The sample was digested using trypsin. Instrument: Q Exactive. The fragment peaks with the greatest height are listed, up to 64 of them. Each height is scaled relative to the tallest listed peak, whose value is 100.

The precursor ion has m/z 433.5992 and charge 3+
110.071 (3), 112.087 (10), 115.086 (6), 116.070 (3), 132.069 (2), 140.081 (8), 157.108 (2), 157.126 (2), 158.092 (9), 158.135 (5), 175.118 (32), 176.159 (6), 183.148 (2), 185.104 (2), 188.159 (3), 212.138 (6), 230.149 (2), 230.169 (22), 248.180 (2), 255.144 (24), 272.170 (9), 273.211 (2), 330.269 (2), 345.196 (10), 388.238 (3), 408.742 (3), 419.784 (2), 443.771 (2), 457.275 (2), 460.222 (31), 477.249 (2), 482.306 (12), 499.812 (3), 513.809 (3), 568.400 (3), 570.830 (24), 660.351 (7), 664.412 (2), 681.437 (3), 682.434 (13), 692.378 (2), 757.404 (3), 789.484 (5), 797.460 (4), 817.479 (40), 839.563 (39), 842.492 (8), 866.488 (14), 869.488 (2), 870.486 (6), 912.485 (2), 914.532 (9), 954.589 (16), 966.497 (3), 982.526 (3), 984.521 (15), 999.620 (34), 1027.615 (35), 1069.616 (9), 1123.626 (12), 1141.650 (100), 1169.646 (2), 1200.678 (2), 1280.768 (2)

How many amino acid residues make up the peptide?
The peptide has 7 residues.

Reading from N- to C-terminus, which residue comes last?
That is arginine (R).

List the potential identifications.
[TMT6plex]-DDK[TMT6plex]PLPR (prob. 0.99)

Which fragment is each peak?
imm R-NH3	112.087
y1-H2O	157.108
y1-NH3	158.092
y1	175.118
tag ion	230.169
y2-NH3	255.144
y2	272.170
b1	345.196
b2	460.222
y4	482.306
internal K[TMT6plex]PL	568.400
a3	789.484
b3	817.479
y5	839.563
b4	914.532
y6	954.589
a5	999.620
b5	1027.615

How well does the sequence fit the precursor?
The theoretical m/z is 433.5993, which gives an error of -0.2 ppm.